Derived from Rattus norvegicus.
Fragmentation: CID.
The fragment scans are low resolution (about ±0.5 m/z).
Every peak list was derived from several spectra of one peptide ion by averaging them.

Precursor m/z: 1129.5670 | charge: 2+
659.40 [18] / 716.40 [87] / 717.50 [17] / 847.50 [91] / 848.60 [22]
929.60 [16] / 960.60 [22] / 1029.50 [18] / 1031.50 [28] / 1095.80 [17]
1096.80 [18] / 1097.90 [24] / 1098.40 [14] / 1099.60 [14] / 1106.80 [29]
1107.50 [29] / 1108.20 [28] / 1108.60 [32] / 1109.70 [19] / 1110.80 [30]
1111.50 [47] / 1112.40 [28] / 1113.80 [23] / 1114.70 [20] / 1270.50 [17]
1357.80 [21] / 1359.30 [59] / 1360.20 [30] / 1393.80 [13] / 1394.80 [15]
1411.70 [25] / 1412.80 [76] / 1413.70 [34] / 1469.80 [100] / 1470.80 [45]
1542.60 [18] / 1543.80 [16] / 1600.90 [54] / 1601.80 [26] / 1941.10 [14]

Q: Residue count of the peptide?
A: Number of residues: 23.

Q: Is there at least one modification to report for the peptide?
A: The answer is no.

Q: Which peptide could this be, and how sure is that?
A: LSSISGIMGPGLNAIMGPQDGSR 99%

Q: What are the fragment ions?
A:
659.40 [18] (y6) / 716.40 [87] (y7) / 717.50 [17] (y7+i) / 847.50 [91] (y8) / 848.60 [22] (y8+i)
929.60 [16] (y19²⁺) / 960.60 [22] (y9) / 1029.50 [18] (y21²⁺) / 1031.50 [28] (y10) / 1095.80 [17] (b12-H2O)
1096.80 [18] (n/a) / 1097.90 [24] (n/a) / 1098.40 [14] (n/a) / 1099.60 [14] (n/a) / 1106.80 [29] (n/a)
1107.50 [29] (n/a) / 1108.20 [28] (n/a) / 1108.60 [32] (n/a) / 1109.70 [19] (n/a) / 1110.80 [30] (n/a)
1111.50 [47] (n/a) / 1112.40 [28] (n/a) / 1113.80 [23] (b12) / 1114.70 [20] (b12+i) / 1270.50 [17] (n/a)
1357.80 [21] (n/a) / 1359.30 [59] (n/a) / 1360.20 [30] (n/a) / 1393.80 [13] (b15-H2O) / 1394.80 [15] (b15-NH3 or y14-H2O)
1411.70 [25] (n/a) / 1412.80 [76] (y14) / 1413.70 [34] (y14+i) / 1469.80 [100] (y15) / 1470.80 [45] (y15+i)
1542.60 [18] (n/a) / 1543.80 [16] (n/a) / 1600.90 [54] (y16) / 1601.80 [26] (y16+i) / 1941.10 [14] (n/a)

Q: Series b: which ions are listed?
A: b12.

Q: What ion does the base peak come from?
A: Ion y15 is the peak at m/z 1469.80: the last 15 residues (GPGLNAIMGPQDGSR), charge 1+.

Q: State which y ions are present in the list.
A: y6, y7, y8, y9, y10, y14, y15, y16, y19 and y21.